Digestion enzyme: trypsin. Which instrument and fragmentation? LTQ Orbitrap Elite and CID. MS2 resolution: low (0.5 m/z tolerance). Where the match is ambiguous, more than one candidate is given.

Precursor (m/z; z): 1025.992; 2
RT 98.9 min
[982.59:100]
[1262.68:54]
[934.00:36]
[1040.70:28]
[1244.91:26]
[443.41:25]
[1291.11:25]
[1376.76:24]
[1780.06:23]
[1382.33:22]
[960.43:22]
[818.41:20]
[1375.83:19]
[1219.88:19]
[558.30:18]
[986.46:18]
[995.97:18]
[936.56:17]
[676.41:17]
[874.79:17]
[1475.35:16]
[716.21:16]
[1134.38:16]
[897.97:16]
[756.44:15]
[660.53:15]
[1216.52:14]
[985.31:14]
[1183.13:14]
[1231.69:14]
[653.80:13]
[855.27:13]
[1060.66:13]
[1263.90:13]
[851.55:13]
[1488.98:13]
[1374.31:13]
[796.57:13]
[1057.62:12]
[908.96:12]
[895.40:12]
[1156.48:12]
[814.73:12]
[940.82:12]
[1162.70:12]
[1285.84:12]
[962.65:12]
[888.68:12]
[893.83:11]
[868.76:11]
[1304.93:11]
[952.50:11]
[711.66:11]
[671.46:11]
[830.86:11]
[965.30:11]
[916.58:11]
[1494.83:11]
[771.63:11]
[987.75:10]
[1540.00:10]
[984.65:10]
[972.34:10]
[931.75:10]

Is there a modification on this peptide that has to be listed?
Yes. To report: oxidation on M12.

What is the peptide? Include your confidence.
EAAYQIISDELM(+15.99)LDGNPR [99%]

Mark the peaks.
m/z 443.41: y(4)
m/z 558.30: y(5)
m/z 671.46: y(6)
m/z 676.41: b(6)
m/z 771.63: b(7)-18
m/z 818.41: y(7)
m/z 931.75: y(8)
m/z 1060.66: y(9)
m/z 1262.68: y(11)
m/z 1375.83: y(12)
m/z 1488.98: y(13)
m/z 1780.06: y(15) or b(16)

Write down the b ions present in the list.
b6.

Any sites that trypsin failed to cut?
No missed sites.